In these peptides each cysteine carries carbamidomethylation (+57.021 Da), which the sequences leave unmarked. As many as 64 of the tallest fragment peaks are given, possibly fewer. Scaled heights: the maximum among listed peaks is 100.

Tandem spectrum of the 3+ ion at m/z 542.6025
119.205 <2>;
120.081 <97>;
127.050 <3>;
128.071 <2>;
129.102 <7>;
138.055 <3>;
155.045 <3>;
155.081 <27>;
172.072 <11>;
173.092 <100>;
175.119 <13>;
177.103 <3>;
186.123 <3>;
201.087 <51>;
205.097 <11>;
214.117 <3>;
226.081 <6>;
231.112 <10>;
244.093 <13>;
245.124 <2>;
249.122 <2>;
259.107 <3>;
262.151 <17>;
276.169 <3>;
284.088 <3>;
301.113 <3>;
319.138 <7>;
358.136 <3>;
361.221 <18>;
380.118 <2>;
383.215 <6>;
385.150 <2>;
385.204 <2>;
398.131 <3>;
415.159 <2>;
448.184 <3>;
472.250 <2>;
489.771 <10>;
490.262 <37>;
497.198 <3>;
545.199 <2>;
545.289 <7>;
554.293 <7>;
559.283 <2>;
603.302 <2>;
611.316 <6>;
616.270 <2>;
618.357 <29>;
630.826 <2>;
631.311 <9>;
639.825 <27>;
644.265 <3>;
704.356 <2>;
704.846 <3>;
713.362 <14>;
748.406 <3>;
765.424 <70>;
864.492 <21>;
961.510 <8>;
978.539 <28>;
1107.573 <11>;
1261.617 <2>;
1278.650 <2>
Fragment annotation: a2 at 173.09 | Imm-F at 120.08 | y6 at 765.42 | b2 at 201.09 | y4 at 490.26 | y5 at 618.36 | y8 at 978.54 | y11²⁺ at 639.83 | y7 at 864.49 | y3 at 361.22 | y2 at 262.15 | y12²⁺ at 713.36 | y1 at 175.12 | int NE at 244.09 | int FG at 205.10 | y9 at 1107.57 | int GN at 172.07 | y8²⁺ at 489.77 | y11-NH3²⁺ at 631.31 | y8-NH3 at 961.51 | int FGN at 319.14 | y9-H2O²⁺ at 545.29 | y9²⁺ at 554.29 | y10²⁺ at 611.32 | int NE-H2O at 226.08 | y6²⁺ at 383.22 | int NV-CO at 186.12 | int FG-CO at 177.10 | int EFGN at 448.18 | int NEN at 358.14 | int FK at 276.17 | int GNE at 301.11 | y6-NH3 at 748.41 | y12-NH3²⁺ at 704.85 | int NV at 214.12 | y12-H2O²⁺ at 704.36 | y4-H2O at 472.25 | int GNEN at 415.16 | y11-NH3 at 1261.62 | y2-NH3 at 245.12 | y11 at 1278.65
Possible identities:
1. AEFGNENVFKEVSR	99%
PTMs: none; Formula: C71H108N20O24; Monoisotopic mass: 1624.7845 Da; Error: +0.7 ppm

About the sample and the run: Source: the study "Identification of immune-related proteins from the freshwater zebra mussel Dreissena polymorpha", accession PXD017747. Species sampled: Dreissena polymorpha. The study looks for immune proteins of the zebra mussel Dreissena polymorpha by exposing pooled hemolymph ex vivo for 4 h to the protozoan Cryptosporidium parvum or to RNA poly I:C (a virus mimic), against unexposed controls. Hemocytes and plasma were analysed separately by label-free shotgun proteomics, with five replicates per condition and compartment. Protease for the digest: trypsin. The spectra were recorded on Q Exactive HF.